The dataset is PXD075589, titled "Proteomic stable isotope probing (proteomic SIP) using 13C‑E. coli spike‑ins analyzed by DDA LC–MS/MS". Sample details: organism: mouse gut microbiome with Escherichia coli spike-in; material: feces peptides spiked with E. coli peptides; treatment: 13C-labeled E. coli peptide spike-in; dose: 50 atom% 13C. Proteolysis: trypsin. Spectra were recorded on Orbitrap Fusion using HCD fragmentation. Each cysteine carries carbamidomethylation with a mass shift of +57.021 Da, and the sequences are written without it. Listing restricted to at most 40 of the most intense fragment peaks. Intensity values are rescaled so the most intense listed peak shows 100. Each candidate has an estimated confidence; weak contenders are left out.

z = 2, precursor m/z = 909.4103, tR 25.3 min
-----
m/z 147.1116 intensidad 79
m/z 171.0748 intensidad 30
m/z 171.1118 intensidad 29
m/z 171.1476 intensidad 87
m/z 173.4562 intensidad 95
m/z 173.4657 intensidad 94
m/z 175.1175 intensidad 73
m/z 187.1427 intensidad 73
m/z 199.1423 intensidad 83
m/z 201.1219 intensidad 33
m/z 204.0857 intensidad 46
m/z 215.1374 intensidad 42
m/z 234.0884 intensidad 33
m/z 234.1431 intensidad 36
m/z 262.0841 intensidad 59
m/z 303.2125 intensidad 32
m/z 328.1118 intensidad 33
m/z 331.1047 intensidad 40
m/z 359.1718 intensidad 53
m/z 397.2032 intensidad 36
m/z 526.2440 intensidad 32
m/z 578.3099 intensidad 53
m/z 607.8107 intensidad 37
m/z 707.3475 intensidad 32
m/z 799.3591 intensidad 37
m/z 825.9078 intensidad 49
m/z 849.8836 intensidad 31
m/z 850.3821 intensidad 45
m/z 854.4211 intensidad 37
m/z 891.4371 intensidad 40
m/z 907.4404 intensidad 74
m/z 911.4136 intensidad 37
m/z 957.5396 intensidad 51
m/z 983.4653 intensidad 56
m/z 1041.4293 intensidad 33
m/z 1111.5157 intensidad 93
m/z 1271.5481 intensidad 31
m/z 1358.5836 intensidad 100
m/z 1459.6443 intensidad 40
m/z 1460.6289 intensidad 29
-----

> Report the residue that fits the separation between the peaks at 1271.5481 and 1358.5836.
Delta = 87.0355; match: serine (S) (residue mass 87.0320).

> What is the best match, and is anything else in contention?
VVCTSCGAEFESGSTVK
Match confidence: 99%
Other candidates: none

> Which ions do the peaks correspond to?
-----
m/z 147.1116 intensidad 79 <y1+>
m/z 171.0748 intensidad 30 <?>
m/z 171.1118 intensidad 29 <?>
m/z 171.1476 intensidad 87 <a2+>
m/z 173.4562 intensidad 95 <?>
m/z 173.4657 intensidad 94 <?>
m/z 175.1175 intensidad 73 <?>
m/z 187.1427 intensidad 73 <?>
m/z 199.1423 intensidad 83 <b2+>
m/z 201.1219 intensidad 33 <?>
m/z 204.0857 intensidad 46 <?>
m/z 215.1374 intensidad 42 <?>
m/z 234.0884 intensidad 33 <?>
m/z 234.1431 intensidad 36 <?>
m/z 262.0841 intensidad 59 <?>
m/z 303.2125 intensidad 32 <?>
m/z 328.1118 intensidad 33 <?>
m/z 331.1047 intensidad 40 <?>
m/z 359.1718 intensidad 53 <b3+>
m/z 397.2032 intensidad 36 <?>
m/z 526.2440 intensidad 32 <?>
m/z 578.3099 intensidad 53 <y6+>
m/z 607.8107 intensidad 37 <?>
m/z 707.3475 intensidad 32 <y7+>
m/z 799.3591 intensidad 37 <?>
m/z 825.9078 intensidad 49 <?>
m/z 849.8836 intensidad 31 <?>
m/z 850.3821 intensidad 45 <?>
m/z 854.4211 intensidad 37 <y8+>
m/z 891.4371 intensidad 40 <?>
m/z 907.4404 intensidad 74 <?>
m/z 911.4136 intensidad 37 <?>
m/z 957.5396 intensidad 51 <?>
m/z 983.4653 intensidad 56 <y9+>
m/z 1041.4293 intensidad 33 <?>
m/z 1111.5157 intensidad 93 <y11+>
m/z 1271.5481 intensidad 31 <y12+>
m/z 1358.5836 intensidad 100 <y13+>
m/z 1459.6443 intensidad 40 <?>
m/z 1460.6289 intensidad 29 <?>
-----

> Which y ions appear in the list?
y1, y6, y7, y8, y9, y11, y12 and y13.

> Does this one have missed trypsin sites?
Zero.

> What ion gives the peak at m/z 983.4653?
The peak at m/z 983.4653 is assigned to y9+, which represents the last 9 residues (EFESGSTVK), charge 1+.